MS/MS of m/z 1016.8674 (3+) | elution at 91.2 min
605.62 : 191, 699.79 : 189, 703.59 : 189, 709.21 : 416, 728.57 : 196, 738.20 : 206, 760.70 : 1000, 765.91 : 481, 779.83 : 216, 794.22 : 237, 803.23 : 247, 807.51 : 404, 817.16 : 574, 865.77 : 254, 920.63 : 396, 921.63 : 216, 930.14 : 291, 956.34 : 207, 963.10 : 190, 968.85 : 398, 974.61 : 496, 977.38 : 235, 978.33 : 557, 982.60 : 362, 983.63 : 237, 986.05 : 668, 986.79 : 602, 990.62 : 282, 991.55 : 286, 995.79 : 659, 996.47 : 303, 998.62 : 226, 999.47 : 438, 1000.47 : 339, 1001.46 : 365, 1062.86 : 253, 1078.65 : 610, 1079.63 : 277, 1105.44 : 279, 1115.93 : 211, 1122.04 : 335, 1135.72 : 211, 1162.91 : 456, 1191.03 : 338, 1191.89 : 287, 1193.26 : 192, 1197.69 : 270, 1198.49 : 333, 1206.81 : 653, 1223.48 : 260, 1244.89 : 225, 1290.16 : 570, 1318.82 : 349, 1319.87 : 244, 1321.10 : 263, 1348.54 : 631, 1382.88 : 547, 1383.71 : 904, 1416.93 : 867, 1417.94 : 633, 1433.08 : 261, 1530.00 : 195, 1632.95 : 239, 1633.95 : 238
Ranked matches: {"(cam)-KVADALANAAGHLDDLPGALSALSDLHAHK": 0.20, "K(cam)VADALANAAGHLDDLPGALSALSDLHAHK": 0.05}
The doubt is over which residue is modified.
Peak assignments under the best match: 807.51 (y(7)); 920.63 (y(8)); 991.55 (y(9)); 1078.65 (y(10)); 1416.93 (y(14)); 709.21 (y(14)^2); 1530.00 (y(15)); 765.91 (y(15)^2); 1105.44 (y(22)^2); 1197.69 (y(24)^2); 1290.16 (y(26)^2); 1382.88 (y(28)^2); 982.60 (b(10)); 760.70 (b(15)^2); 1632.95 (b(16)); 817.16 (b(16)^2); 865.77 (b(17)^2); 986.05 (b(20)^2); 1122.04 (b(23)^2); 1383.71 (b(28)^2); 921.63 (y(8) isotope); 983.63 (b(10) isotope); 1079.63 (y(10) isotope); 1417.94 (y(14) isotope); 1633.95 (b(16) isotope)

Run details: The sample originates from Mus musculus. The sample: strain: C57BL/6J; material: soleus muscle; treatment: hypergravity. The protease used was trypsin. Acquisition was done on LTQ Orbitrap Elite. Fragment m/z values are accurate only to about 0.5.